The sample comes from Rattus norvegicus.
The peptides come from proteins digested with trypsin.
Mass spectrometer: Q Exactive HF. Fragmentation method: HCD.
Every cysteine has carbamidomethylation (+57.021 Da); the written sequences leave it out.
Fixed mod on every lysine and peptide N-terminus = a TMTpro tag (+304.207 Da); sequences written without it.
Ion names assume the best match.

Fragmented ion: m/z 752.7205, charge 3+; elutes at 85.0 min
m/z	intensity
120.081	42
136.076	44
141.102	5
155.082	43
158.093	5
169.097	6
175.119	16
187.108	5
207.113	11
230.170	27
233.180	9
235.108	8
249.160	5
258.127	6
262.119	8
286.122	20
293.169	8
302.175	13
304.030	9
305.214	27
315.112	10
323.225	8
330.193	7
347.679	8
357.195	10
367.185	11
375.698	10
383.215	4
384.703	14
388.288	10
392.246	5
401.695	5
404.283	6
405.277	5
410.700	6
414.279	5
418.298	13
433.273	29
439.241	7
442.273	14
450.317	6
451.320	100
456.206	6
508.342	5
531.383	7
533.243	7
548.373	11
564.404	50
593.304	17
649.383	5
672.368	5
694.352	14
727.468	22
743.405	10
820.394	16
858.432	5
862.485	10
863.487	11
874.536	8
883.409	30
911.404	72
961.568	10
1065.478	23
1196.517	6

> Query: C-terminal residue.
Residue: lysine (K).

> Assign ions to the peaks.
451.32,y1
564.40,y2
727.47,y3
874.54,y4
961.57,y5
433.27,b1
593.30,b2
694.35,b3
911.40,b5
1065.48,b7
1196.52,b8
405.28,a1
883.41,a5
155.08,int PG
169.10,int VS-H2O
187.11,int VS
207.11,int SF-CO
235.11,int SF
286.12,int PGM
315.11,int GCP
120.08,immonium F
136.08,immonium Y
305.21,intact tag

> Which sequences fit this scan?
QCTGCPGMVSFYIK
ID confidence: secure, 99%

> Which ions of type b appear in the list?
b1, b2, b3, b5, b7 and b8.

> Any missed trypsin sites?
Count: 0.

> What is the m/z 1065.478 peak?
The annotation at m/z 1065.478 is b7, which stands for the first 7 residues (QCTGCPG), charge 1+.